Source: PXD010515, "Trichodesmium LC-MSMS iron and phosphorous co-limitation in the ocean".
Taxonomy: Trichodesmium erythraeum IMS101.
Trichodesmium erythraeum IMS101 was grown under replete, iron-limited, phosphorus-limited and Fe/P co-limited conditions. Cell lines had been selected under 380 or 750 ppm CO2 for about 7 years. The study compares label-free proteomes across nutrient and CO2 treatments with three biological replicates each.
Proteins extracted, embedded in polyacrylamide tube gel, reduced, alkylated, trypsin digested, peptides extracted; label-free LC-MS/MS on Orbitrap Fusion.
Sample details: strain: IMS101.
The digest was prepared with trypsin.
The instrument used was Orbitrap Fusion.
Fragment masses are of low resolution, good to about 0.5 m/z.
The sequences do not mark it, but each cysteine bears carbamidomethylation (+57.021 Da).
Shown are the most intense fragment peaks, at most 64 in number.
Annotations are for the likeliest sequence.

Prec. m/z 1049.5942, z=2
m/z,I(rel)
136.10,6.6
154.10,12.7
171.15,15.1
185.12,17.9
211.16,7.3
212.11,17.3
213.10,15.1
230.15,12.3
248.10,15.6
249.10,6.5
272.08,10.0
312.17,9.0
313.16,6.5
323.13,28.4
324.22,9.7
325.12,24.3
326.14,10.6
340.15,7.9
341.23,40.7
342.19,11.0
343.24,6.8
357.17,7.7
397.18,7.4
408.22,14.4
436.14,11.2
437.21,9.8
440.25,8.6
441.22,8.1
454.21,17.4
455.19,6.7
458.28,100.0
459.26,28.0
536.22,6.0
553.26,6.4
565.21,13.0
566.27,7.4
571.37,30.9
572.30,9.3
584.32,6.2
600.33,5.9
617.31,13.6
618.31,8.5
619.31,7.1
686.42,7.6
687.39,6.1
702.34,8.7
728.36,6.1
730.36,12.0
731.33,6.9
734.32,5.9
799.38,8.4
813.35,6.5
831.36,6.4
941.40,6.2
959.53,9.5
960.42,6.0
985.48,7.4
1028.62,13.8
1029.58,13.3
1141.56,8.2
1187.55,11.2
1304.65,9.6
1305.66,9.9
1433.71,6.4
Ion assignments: [(248.10, "y2 +TK"), (458.28, "y4 +PL"), (571.37, "y5 +I"), (686.42, "y6 +D"), (799.38, "y7 +I"), (1028.62, "y9 +TQ"), (1141.56, "y10 +L"), (1304.65, "y11 +Y"), (1433.71, "y12 +E"), (213.10, "b2 +LV"), (341.23, "b3 +Q"), (230.15, "y2-18"), (440.25, "y4-18"), (553.26, "y5-18"), (323.13, "b3-18"), (185.12, "a2"), (136.10, "Y immonium"), (459.26, "y4 iso1"), (572.30, "y5 iso1")]
Best match: LVQPNLEYLTQIDIPLTK - 99%
Mods: none
Calculated mass: 2097.1722 Da
Precursor error: +0.8 ppm
Matched intensity: 47%
Bonds covered: 11 of 17
Protein's organism: Trichodesmium erythraeum
Measured neutral mass: 2097.174 Da
Residues the ladder does not order: L1-V2, P4-L6, T10-Q11, P15-L16, T17-K18